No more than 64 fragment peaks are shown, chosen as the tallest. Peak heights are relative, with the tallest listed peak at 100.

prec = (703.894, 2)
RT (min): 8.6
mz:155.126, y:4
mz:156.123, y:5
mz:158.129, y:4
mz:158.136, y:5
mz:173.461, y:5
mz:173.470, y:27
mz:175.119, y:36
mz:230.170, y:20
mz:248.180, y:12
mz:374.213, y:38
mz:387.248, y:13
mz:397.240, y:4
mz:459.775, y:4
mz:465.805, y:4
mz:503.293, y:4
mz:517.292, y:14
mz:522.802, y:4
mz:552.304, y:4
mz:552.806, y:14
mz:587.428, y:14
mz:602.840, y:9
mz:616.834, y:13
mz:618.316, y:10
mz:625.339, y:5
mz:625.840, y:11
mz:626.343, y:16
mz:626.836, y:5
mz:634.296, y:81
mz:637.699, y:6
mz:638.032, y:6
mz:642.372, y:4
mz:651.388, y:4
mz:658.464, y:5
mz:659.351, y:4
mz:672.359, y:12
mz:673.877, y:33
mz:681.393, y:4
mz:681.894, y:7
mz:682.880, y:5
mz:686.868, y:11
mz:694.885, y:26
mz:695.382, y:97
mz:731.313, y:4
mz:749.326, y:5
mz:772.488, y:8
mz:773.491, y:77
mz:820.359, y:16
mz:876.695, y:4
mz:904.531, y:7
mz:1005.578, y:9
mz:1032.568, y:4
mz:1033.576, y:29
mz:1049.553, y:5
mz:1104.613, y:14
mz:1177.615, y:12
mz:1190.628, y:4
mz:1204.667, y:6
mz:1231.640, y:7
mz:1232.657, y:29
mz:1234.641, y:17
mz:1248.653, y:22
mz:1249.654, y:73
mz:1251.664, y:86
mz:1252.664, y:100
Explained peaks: 175.119 -> y(1), 374.213 -> y(3), 634.296 -> y(5), 749.326 -> y(6), 820.359 -> y(7), 587.428 -> b(1), 658.464 -> b(2), 773.491 -> b(3), 904.531 -> b(4), 1033.576 -> b(5), 517.292 -> b(5)++, 1104.613 -> b(6), 552.806 -> b(6)++, 1232.657 -> b(7), 616.834 -> b(7)++, 731.313 -> y(6)-H2O, 1005.578 -> a(5), 1204.667 -> a(7), 694.885 -> prec-H2O++, 695.382 -> prec-NH3++, 230.170 -> tag ion
Top hit: [TMT6plex]-K[TMT6plex]ADMEAQR
Confidence: confident, 99%
Molecular formula: C53[13C]8H105N15[15N]2O18S
Intensity explained: 48%
Source protein: Uncharacterized protein (CTHT_0060120, G0SEY3)
Organism: Chaetomium thermophilum
Precursor neutral mass: 1405.773 Da
Order taken from the database: none

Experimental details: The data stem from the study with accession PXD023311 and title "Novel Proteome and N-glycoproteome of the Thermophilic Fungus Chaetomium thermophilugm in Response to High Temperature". Sample from Thermochaetoides thermophila. Proteins were cut into peptides with trypsin. How were the spectra acquired? On Q Exactive Plus, using HCD.